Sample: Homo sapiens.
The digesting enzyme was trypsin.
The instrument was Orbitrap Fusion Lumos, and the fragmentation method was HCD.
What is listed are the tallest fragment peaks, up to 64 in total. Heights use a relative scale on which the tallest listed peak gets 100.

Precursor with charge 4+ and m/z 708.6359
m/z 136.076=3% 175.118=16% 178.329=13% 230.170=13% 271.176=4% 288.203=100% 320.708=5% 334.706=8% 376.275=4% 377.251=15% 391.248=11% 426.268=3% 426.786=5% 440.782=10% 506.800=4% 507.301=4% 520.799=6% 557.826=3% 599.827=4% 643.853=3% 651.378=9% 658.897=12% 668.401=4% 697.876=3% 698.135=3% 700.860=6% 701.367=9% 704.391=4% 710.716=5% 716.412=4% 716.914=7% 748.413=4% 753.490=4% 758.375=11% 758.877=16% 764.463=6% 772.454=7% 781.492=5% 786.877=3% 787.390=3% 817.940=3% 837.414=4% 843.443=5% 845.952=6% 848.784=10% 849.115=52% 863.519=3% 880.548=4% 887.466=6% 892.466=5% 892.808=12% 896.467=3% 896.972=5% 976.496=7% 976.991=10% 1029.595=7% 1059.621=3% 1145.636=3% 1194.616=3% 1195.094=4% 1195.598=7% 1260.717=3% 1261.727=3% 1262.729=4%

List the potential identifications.
[TMT6plex]-RGPQLVC[Carbamidomethyl]TGSDDGTVK[TMT6plex]LWDIR - 99%

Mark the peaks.
175.118: y1+, 230.170: intact tag, 271.176: y2-NH3+, 288.203: y2+, 334.706: b4++, 391.248: b5++, 426.268: b2-NH3+, 440.782: b6++, 520.799: b7++, 599.827: b9++, 651.378: b4-NH3+, 658.897: y9++, 668.401: b4+, 700.860: b11++, 701.367: b11++ iso1, 704.391: p-NH3++++, 710.716: b16+++, 716.412: y10++, 716.914: y10++ iso1, 748.413: b17+++, 753.490: a5+, 758.375: b12++, 758.877: b12++ iso1, 764.463: b5-NH3+, 772.454: K[TMT6plex]LWD internal, 781.492: b5+, 786.877: b13++, 837.414: b14++, 845.952: y13++, 848.784: b19+++, 863.519: b6-NH3+, 880.548: b6+, 887.466: y14-H2O++, 896.467: y14++, 896.972: y14++ iso1, 976.496: y15++, 976.991: y15++ iso1

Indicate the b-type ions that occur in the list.
b4, b5, b6, b7, b9, b11, b12, b13, b14, b16, b17 and b19.

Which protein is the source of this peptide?
U5 small nuclear ribonucleoprotein 40 kDa protein (SNRNP40, Q96DI7), residues 162 to 182.

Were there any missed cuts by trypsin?
Missed cleavage count: 2; located after R1 and K16.